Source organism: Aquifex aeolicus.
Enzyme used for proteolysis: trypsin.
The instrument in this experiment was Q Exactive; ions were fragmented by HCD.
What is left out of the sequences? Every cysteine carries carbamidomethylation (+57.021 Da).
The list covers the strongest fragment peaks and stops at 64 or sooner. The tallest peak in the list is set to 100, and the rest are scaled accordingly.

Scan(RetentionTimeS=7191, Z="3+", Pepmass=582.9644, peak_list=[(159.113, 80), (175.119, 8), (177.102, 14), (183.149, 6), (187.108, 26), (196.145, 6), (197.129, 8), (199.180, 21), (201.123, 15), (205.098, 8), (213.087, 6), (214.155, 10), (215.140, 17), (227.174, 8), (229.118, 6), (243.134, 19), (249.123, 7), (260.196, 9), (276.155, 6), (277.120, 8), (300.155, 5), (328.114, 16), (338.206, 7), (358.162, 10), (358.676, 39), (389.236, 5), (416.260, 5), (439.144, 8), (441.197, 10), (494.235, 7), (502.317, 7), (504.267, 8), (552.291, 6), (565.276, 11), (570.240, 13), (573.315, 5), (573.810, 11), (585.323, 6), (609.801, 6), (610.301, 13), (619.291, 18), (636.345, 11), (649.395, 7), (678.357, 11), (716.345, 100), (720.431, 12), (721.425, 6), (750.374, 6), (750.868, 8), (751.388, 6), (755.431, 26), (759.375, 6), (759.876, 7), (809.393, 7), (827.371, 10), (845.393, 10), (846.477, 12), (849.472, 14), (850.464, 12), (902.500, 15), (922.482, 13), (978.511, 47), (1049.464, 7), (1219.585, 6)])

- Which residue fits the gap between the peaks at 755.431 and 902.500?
  Gap of 147.069 observed, consistent with residue mass 147.068 for phenylalanine (F).

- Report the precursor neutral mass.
  1745.871 Da, from (m/z − 1.00728) × 3.

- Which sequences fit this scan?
  VKLEDLGFEPDDLEK
Est. probability: 0.99

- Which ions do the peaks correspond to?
  y2+ +EK 276.155
y3+ +L 389.236
y4+ +D 504.267
y5+ +D 619.291
y6+ +P 716.345
y6++ 358.676
y7+ +E 845.393
y9+ +GF 1049.464
b5+ 585.323
b7+ +LG 755.431
b8+ +F 902.500
y7-H2O+ 827.371
int PDD 328.114
int LED 358.162
int PDDL 441.197
int PDDLE 570.240
Probably co-isolated: SVEEAFEILK/2 at m/z 582.81, with b2+ 187.108, y2+ 260.196, y5+ 649.395, y6+ 720.431, y7+ 849.472, y8+ 978.511